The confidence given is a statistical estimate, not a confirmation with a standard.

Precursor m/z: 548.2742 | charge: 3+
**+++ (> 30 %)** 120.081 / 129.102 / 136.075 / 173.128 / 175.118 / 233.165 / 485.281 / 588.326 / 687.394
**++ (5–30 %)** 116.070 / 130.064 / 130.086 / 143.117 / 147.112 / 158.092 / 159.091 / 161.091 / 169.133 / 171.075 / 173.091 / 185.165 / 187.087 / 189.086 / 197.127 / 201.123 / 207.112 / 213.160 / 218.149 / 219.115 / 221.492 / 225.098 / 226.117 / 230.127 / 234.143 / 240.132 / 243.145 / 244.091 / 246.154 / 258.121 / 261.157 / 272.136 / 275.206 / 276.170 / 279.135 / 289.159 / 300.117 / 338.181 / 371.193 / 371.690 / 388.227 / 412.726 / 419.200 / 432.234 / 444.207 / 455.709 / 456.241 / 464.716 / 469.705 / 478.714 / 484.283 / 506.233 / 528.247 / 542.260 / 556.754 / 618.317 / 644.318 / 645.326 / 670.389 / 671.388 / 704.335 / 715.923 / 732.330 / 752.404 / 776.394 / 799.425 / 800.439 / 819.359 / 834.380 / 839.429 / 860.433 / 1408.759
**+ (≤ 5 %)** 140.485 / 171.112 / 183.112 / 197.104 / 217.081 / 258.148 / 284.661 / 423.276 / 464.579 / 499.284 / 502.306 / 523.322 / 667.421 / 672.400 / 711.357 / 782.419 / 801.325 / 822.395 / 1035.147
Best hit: RFDSPESHVGVAWR
Estimated probability: 0.99
Also possible: n/a
Modified residues: none | Molecular formula: C73H107N23O21 | Backbone bonds with an ion: 9 of 13 | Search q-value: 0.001 | Protein match: Cystathionine beta-synthase (CBS, P35520) | Position in protein: 196-209 | Organism: Homo sapiens | Order not fixed by the main ion series: R1-D3, P5-E6, A12-W13
Marked peaks: [(120.081, "imm F"), (158.092, "y1-NH3"), (159.091, "imm W"), (175.118, "y1"), (300.117, "int. DSP"), (412.726, "y7++"), (419.200, "b3"), (432.234, "y3"), (456.241, "y8++"), (469.705, "b8-H2O++"), (478.714, "b8++"), (506.233, "b4"), (528.247, "b9++"), (542.260, "p-H2O+++"), (556.754, "b10++"), (588.326, "y5"), (687.394, "y6"), (704.335, "a6"), (732.330, "b6"), (819.359, "b7")]

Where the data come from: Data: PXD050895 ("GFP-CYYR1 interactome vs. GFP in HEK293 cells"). The sample analysed here came from Homo sapiens. Conditions of this sample: strain: HEK293; material: cell lysate; extract: GFP-Trap affinity pull-down. Digestion protease: trypsin. Instrument: Q Exactive HF-X (fragmentation by HCD).